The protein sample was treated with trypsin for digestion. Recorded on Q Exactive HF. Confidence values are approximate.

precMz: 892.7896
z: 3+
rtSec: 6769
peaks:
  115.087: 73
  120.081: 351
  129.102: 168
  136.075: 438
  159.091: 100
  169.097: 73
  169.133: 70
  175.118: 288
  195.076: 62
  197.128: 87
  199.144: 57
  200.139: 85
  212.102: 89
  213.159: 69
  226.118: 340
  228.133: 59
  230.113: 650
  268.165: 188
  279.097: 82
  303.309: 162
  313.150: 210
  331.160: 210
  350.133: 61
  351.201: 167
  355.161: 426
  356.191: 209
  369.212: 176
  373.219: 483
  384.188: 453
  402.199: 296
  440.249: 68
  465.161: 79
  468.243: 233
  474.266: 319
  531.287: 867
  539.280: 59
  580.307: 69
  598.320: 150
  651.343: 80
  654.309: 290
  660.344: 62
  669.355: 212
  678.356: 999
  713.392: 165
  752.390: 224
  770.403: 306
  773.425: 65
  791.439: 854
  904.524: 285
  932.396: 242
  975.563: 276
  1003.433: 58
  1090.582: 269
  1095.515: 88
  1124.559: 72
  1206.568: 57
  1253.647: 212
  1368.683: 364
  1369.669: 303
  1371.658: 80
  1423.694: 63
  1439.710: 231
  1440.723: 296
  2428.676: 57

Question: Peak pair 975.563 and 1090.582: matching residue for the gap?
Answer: The gap is 115.019, which matches aspartate (D), residue mass 115.027.

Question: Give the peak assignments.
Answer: y1 +R (175.118); y3 +PT (373.219); y4 +T (474.266); y5 +G (531.287); y6 +F (678.356); y7 +I (791.439); y8 +I (904.524); y9 +A (975.563); y10 +D (1090.582); y11 +Y (1253.647); y12 +N[+0.9840] (1368.683); y13 +A (1439.710); b2 +TQ (230.113); b3 +T (331.160); b4 +A (402.199); b6 +PV (598.320); b7 +A (669.355); b8 +T (770.403); b11 +PQE (1124.559); b14 +LAN[+0.9840] (1423.694); y3-17 (356.191); y6-18 (660.344); y7-18 (773.425); b2-18 (212.102); b3-18 (313.150); b4-18 (384.188); b6-18 (580.307); b7-18 (651.343); b8-18 (752.390); AP internal (169.097); PV-28 internal (169.133); PV internal (197.128); PQ internal (226.118); APV internal (268.165); N[+0.9840]Y internal (279.097); AN[+0.9840]Y internal (350.133); PQE internal (355.161); TAPV internal (369.212); AN[+0.9840]YD internal (465.161); PQEL internal (468.243); PQELA internal (539.280); PQELAN[+0.9840] internal (654.309); imm. F (120.081); imm. Y (136.075); y13 13C (1440.723)

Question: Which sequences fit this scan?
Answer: TQTAPVATPQELAN[+0.9840]YDAIIFGTPTR (almost certain, 99%)